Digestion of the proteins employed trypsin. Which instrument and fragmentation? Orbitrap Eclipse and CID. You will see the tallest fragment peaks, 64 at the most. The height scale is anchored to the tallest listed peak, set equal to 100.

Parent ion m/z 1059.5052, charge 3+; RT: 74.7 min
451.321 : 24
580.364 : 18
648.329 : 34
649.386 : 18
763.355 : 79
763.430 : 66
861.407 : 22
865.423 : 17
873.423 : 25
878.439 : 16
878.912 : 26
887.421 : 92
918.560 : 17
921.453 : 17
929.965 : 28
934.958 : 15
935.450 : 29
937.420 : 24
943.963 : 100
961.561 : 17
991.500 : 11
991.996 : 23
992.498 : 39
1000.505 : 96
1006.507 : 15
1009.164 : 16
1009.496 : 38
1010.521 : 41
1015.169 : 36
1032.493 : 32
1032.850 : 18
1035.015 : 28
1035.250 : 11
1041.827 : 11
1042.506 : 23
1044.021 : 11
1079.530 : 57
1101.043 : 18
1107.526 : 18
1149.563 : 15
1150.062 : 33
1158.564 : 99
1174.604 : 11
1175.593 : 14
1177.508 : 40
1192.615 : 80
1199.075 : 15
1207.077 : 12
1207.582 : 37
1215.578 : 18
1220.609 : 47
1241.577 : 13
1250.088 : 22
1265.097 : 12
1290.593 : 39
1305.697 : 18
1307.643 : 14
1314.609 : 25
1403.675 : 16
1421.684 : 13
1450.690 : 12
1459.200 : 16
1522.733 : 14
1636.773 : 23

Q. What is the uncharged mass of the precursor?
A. Multiplying (m/z − 1.00728) by 3 gives a neutral mass of 3175.494 Da.

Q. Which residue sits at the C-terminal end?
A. Lysine, written K.

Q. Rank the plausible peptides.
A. {"(+304.21)-NNDDSSIGLSNTNHILSNDNS(+79.97)EK(+304.21)": "99%"}

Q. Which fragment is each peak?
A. 451.321 (y1), 580.364 (y2), 861.407 (y4), 1177.508 (y7), 1290.593 (y8), 1403.675 (y9), 1207.582 (y19²⁺), 1265.097 (y20²⁺), 648.329 (b3), 763.355 (b4), 937.420 (b6), 1107.526 (b8), 1220.609 (b9), 1307.643 (b10), 1421.684 (b11), 1522.733 (b12), 1636.773 (b13), 887.421 (b14²⁺), 943.963 (b15²⁺), 1000.505 (b16²⁺), 1044.021 (b17²⁺), 1101.043 (b18²⁺), 1158.564 (b19²⁺), 1215.578 (b20²⁺), 649.386 (y3-H3PO4), 763.430 (y4-H3PO4), 992.498 (y6-H3PO4), 1079.530 (y7-H3PO4), 1192.615 (y8-H3PO4), 1305.697 (y9-H3PO4), 929.965 (y14-H3PO4²⁺), 1199.075 (y19-NH3²⁺), 1032.493 (b7-H2O), 878.912 (b14-NH3²⁺), 934.958 (b15-H2O²⁺), 991.500 (b16-H2O²⁺), 991.996 (b16-NH3²⁺), 1035.015 (b17-H2O²⁺), 1250.088 (b21-H3PO4²⁺), 1314.609 (b22-H3PO4²⁺)

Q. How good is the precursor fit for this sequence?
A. Theoretical m/z 1059.5045; mass error +0.7 ppm.

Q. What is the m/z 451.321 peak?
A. m/z 451.321 is due to y1, that is, the last residue (K), charge 1+.

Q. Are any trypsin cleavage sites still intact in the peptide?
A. It has none.